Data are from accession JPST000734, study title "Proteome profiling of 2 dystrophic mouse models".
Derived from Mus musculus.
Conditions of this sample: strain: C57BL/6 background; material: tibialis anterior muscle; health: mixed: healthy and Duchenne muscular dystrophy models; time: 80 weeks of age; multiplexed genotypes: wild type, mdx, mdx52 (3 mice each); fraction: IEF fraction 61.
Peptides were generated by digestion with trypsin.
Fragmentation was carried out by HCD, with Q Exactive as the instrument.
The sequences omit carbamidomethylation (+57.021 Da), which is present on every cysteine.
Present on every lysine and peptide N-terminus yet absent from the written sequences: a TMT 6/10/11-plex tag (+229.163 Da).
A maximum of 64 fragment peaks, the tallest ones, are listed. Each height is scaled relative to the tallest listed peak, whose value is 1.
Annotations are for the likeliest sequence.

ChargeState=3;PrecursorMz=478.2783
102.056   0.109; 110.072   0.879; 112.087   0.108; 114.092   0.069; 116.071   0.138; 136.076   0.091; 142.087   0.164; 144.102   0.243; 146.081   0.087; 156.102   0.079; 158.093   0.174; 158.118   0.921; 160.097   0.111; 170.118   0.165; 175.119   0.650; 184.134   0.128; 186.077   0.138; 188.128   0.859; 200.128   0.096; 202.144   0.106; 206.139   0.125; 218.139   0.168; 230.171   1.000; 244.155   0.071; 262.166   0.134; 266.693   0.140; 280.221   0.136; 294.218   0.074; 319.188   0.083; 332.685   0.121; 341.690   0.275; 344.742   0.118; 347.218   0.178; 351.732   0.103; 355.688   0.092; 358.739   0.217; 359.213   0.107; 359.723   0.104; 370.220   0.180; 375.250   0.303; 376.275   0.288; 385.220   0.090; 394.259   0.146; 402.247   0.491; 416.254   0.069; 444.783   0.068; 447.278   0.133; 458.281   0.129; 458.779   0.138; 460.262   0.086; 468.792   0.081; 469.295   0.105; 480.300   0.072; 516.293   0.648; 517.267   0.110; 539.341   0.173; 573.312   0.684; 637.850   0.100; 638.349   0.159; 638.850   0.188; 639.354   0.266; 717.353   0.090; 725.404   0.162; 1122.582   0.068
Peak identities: 175.119 y1 +R, 402.247 y3 +NL, 717.353 y6 +AED, 294.218 b1^2 +K, 358.739 b2^2 +E, 394.259 b3^2 +A, 458.779 b4^2 +E, 516.293 b5^2 +D, 573.312 b6^2 +N, 158.093 y1-NH3, 385.220 y3-NH3, 102.056 Imm-E, 112.087 Imm-R-NH3, 230.171 cleaved tag
ID: KEAEDNLR
Chance of being right: 0.65
Lower-ranked matches: KEAEDNIR (prob. 0.35)
The I/L forms fit the peaks equally well.